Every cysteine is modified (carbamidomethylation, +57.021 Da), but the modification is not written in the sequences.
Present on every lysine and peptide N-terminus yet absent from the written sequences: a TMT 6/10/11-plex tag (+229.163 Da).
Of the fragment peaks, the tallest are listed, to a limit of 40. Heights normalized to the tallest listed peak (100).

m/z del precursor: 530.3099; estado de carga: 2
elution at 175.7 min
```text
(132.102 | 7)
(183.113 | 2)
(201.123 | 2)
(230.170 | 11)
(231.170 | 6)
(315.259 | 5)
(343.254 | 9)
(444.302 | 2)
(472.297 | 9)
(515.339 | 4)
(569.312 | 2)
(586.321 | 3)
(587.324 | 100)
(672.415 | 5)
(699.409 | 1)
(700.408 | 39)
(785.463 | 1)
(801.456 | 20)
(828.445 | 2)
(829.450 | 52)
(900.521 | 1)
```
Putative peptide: LEDLEVI
Probability correct: 90%
Lower-ranked matches: LEDLEVL (10%)
These differ only by I and L, which have the same mass.
Modified residues: only the fixed ones
Mass error: -0.9 ppm
Backbone bonds with an ion: 6 of 6
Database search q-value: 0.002
Termini: one end was not made by the enzyme
Annotation, taking the likeliest candidate:
```text
(132.102 | 7) y1
(183.113 | 2) ?
(201.123 | 2) ?
(230.170 | 11) cleaved tag
(231.170 | 6) y2
(315.259 | 5) a1
(343.254 | 9) b1
(444.302 | 2) a2
(472.297 | 9) b2
(515.339 | 4) ?
(569.312 | 2) b3-H2O
(586.321 | 3) ?
(587.324 | 100) b3
(672.415 | 5) a4
(699.409 | 1) ?
(700.408 | 39) b4
(785.463 | 1) ?
(801.456 | 20) a5
(828.445 | 2) ?
(829.450 | 52) b5
(900.521 | 1) ?
```

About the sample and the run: Origin (species): Homo sapiens. Recorded for this sample: material: lung tissue; clinical group: never-smoker lung adenocarcinoma without EGFR or ALK alteration; extract: tryptic peptides, high-pH reversed-phase fraction, global proteome; fraction: 21. The digesting enzyme was trypsin. Recorded with HCD fragmentation (instrument: Q Exactive).